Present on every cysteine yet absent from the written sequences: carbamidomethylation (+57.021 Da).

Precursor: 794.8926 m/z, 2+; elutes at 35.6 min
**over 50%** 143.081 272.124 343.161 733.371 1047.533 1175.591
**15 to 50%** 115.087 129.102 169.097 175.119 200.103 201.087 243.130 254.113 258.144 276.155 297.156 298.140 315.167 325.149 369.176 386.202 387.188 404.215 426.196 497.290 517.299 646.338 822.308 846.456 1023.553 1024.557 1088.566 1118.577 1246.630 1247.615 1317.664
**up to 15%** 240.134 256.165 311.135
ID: AAEAAGASNLSELQEK
P(correct): 99%
Mods: none
Precursor mass error: -2.1 ppm
Explained intensity: 73%
Neutral mass: 1587.771 Da
Stretches of unproven order: S8-N9, E15-K16
Assigned peaks: 276.155 is y2; 404.215 is y3; 517.299 is y4; 646.338 is y5; 733.371 is y6; 846.456 is y7; 1047.533 is y9; 1118.577 is y10; 1175.591 is y11; 1246.630 is y12; 1317.664 is y13; 143.081 is b2; 272.124 is b3; 343.161 is b4; 129.102 is y1-18; 258.144 is y2-18; 386.202 is y3-18; 387.188 is y3-17; 254.113 is b3-18; 325.149 is b4-18; 115.087 is a2; 315.167 is a4; 200.103 is int. AAG; 201.087 is int. AE

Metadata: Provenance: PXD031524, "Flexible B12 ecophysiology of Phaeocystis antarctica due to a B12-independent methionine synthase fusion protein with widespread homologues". This one is from Phaeocystis antarctica. Cleavage enzyme: trypsin. Instrument: Q Exactive.